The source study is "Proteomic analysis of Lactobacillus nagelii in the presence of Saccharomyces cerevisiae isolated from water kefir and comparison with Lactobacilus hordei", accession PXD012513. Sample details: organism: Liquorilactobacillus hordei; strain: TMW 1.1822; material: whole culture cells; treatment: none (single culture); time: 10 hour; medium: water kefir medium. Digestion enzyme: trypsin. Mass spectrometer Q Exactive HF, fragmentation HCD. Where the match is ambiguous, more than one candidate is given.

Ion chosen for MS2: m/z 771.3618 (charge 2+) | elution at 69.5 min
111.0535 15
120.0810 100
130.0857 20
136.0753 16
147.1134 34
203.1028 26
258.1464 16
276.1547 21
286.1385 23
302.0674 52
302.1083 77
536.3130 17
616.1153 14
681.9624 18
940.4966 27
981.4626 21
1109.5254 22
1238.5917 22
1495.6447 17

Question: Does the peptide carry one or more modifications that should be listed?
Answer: No reportable modification.

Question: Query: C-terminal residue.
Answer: Lysine, symbol K.

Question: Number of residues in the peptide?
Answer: It contains 13 residues.

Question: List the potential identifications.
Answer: TTTEQDAQMFIEK
How sure: 0.99

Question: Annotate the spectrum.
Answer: imm(F) 120.0810; y1 147.1134; b2 203.1028; b3-H2O 286.1385; y9 1109.5254; y10 1238.5917; y8 981.4626; y2 276.1547; y1-NH3 130.0857; y4 536.3130; y2-H2O 258.1464

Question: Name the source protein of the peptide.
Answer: YigZ family protein (BSQ49_03005, A0A3S6QXE8, Liquorilactobacillus hordei), residues 29 to 41.

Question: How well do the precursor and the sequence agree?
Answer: The mass error is +0.7 ppm, as the calculated m/z is 771.3612.

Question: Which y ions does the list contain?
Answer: y1, y2, y4, y8, y9 and y10.